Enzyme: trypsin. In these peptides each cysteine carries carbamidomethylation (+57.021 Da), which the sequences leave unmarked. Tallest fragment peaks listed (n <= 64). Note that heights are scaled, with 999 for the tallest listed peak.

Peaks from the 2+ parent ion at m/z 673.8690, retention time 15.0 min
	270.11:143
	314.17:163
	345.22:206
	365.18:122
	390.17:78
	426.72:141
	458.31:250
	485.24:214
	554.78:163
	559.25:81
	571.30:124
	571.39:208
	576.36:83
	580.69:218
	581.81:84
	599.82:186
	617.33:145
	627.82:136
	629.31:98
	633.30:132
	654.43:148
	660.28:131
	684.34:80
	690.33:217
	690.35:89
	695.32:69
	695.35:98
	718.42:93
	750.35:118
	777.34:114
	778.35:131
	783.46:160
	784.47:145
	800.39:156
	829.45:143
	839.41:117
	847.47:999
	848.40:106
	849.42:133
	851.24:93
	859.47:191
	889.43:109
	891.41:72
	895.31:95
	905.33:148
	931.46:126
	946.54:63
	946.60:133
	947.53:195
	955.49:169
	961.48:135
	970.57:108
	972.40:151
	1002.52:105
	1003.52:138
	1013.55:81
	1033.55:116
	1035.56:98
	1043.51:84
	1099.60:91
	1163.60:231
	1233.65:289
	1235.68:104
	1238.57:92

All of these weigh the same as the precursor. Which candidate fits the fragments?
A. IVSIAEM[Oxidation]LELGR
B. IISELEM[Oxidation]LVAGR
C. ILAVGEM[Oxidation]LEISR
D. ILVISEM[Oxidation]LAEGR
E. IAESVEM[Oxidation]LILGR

Candidate E: IAESVEM[Oxidation]LILGR. For the b and y ions, the match counts are 4 for A, 3 for B, 2 for C, 2 for D and 14 for E.

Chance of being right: 99%
Fragment annotation:
| m/z | ion |
|---|---|
| 847.47 | y7 |
| 1233.65 | y11 |
| 458.31 | y4 |
| 571.39 | y5 |
| 345.22 | y3 |
| 314.17 | b3 |
| 654.43 | y6-CH4SO |
| 617.33 | y11++ |
| 829.45 | y7-H2O |
| 1033.55 | y9 |
| 889.43 | b8 |
| 1002.52 | b9 |
| 629.31 | b6 |
| 718.42 | y6 |
| 581.81 | y10++ |
| 946.54 | y8 |